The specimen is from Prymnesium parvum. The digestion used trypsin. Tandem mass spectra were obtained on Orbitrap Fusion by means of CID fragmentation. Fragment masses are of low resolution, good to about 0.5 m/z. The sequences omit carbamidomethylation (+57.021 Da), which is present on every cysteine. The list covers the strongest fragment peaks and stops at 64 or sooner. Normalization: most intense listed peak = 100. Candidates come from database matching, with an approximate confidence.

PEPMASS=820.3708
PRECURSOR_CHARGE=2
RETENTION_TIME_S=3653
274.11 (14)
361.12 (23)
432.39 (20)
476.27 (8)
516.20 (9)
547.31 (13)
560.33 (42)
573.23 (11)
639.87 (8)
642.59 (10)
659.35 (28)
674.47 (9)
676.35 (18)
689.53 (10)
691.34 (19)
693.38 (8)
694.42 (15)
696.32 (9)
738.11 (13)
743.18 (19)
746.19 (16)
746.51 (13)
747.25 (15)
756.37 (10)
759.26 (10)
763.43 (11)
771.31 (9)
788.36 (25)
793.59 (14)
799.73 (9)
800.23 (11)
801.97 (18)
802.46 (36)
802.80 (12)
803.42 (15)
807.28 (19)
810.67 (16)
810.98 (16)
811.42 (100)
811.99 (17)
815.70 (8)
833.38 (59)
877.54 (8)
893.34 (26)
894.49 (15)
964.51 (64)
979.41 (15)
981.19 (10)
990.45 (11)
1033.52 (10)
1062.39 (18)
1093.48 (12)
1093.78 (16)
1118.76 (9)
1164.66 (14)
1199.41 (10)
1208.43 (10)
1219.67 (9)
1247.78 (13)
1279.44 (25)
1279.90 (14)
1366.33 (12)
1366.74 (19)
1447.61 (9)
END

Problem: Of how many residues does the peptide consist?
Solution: Peptide length = 15 residues.

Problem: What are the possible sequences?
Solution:
1) LCSDAEMSSVQASVR, 99%

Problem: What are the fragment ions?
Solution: b2 or y2 at 274.11, b3 or y3 at 361.12, y4 at 432.39, b4 at 476.27, b5 at 547.31, y5 at 560.33, y6 at 659.35, b6 at 676.35, y7 at 746.51, b7 at 807.28, precursor-H2O++ at 811.42, y8 at 833.38, y9 at 964.51, b9 at 981.19, b10-H2O at 1062.39, y10 at 1093.48, y11 at 1164.66, b11 at 1208.43, b12 or y12 at 1279.44, y13 or b13 at 1366.74, b14-H2O at 1447.61

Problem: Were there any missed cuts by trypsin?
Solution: No site was missed.